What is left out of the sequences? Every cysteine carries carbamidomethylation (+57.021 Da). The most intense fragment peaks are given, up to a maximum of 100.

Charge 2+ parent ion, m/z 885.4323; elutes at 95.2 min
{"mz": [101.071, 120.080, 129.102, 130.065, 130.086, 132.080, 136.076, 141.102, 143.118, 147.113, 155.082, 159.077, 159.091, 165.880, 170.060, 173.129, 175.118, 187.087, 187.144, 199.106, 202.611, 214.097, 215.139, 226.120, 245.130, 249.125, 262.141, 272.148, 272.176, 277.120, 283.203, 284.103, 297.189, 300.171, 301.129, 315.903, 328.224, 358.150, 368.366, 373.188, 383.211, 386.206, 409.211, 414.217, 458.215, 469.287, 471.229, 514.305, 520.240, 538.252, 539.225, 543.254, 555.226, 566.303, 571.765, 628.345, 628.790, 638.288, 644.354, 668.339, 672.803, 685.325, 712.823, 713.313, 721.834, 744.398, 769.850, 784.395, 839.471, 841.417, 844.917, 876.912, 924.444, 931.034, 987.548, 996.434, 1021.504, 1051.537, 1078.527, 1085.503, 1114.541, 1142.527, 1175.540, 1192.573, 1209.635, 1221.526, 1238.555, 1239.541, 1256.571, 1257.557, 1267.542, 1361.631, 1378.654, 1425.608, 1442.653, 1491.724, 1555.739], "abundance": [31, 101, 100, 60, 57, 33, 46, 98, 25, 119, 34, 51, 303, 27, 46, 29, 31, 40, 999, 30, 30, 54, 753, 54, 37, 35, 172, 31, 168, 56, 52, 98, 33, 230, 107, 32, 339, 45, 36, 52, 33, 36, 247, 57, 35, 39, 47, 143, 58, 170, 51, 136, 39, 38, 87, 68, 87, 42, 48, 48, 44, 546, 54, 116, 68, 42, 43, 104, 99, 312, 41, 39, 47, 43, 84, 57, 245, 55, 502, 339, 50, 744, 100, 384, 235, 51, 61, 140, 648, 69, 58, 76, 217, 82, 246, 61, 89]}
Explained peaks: Imm-F 120.080, y1-H2O 129.102, y1-NH3 130.086, y1 147.113, int(GP) 155.082, Imm-W 159.091, a2 187.144, b2 215.139, int(FE-CO) 249.125, y2 262.141, int(IW-CO) 272.176, int(FE) 277.120, int(IW) 300.171, int(WN) 301.129, b3 328.224, int(WNG) 358.150, y3 409.211, int(IWN) 414.217, b4 514.305, y4-H2O 520.240, y4 538.252, y9++ 543.254, y10++ 571.765, b5 628.345, y11++ 628.790, b6-NH3 668.339, y5 685.325, y12-H2O++ 712.823, y12-NH3++ 713.313, y12++ 721.834, y13-NH3++ 769.850, y6 784.395, y7 841.417, precursor-NH3++ 876.912, y9-CH4SO 1021.504, y10-CH4SO 1078.527, y9 1085.503, y10 1142.527, y11-CH4SO 1192.573, y11-H2O 1238.555, y11-NH3 1239.541, y11 1256.571, y12-CH4SO 1378.654, y12-NH3 1425.608, y12 1442.653, b13-NH3 1491.724, y13 1555.739
Candidate: TIIWNGPM[+15.9949]GVFEFDK, 99%
Mods: oxidation on M8
Formula: C83H120N18O23S
Calculated mass: 1768.8494 Da
Precursor error: +0.3 ppm
Intensity explained: 79%
Protein: Phosphoglycerate kinase (KIW84_010283, A0A9D5B9J8)
Protein positions: 391-405
Residues whose order the peaks leave open: T1-I2, P7-M8

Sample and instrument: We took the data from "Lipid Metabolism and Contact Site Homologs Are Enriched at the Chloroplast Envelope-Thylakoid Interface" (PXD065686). Sample organism: Lathyrus oleraceus. Sample details: material: chloroplast membrane fraction; extract: sucrose gradient membrane fraction, in-gel tryptic digest. Proteins were subjected to digestion with trypsin. Instrument = Orbitrap Eclipse.